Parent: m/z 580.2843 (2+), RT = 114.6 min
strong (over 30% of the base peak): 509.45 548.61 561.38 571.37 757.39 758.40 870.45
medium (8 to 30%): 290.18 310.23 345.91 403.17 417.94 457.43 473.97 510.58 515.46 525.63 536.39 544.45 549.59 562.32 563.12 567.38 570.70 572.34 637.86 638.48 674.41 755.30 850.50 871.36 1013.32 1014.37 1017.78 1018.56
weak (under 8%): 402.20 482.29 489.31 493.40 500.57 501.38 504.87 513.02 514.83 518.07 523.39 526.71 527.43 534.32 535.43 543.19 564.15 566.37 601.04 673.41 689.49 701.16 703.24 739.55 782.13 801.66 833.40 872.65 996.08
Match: ASMLWNFYK (99%)
Mods: none; Chemical formula: C56H78N12O13S; Measured neutral mass: 1158.554 Da; Order taken from the database: A1-S2, W5-N6
Fragment assignments: b3 (290.18), y2 (310.23), b4 (403.17), y7++ (501.38), b6 (703.24), y5 (757.39), y5 isotope (758.40), b7-NH3 (833.40), b7 (850.50), y6 (870.45), y6 isotope (871.36), b8 (1013.32), b8 isotope (1014.37)

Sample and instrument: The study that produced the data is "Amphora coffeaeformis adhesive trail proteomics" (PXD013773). The sample comes from Amphora coffeiformis. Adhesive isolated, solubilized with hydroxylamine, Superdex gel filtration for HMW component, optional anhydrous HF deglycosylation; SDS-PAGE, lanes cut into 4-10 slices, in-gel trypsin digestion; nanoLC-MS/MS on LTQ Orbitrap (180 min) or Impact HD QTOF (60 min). Experimental condition: material: adhesive trail material. The enzyme used for digestion was trypsin. Expect fragment mass errors of up to 0.5 m/z.